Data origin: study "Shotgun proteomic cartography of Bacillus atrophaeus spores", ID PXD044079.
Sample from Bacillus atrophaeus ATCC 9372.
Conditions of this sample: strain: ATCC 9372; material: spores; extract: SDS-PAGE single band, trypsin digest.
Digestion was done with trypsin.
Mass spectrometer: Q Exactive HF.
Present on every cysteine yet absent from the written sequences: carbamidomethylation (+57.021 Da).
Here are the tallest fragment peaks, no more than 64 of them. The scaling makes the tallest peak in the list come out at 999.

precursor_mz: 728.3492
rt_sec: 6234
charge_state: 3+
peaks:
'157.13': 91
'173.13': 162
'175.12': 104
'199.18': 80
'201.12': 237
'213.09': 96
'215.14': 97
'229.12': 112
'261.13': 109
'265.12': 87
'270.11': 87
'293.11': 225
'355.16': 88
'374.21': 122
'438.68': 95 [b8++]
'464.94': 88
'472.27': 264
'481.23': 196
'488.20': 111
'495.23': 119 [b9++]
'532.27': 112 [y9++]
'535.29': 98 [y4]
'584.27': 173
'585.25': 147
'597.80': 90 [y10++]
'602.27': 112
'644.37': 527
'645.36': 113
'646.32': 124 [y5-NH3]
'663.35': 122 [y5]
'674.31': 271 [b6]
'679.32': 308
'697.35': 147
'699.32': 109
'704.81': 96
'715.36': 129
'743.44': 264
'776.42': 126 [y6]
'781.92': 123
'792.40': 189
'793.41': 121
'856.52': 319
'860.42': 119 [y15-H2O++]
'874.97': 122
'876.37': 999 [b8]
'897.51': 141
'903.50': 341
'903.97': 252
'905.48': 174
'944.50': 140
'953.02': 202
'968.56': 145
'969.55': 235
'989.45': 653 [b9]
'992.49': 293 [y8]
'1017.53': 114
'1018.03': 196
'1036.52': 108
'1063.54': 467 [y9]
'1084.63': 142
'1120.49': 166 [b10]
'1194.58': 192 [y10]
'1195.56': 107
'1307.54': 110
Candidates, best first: {"SDSRDISDIMADTIQEMKK": "90%"}
Modifications: none
Molecular formula: C88H151N25O35S2
Calculated mass: 2182.0246 Da
Mass error: +0.5 ppm
Intensity explained: 34%
Bond coverage: 8 of 18
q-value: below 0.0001
Protein match: Lipoprotein (BATR1942_13985, A0ABM5M0W3)
Location: 163-181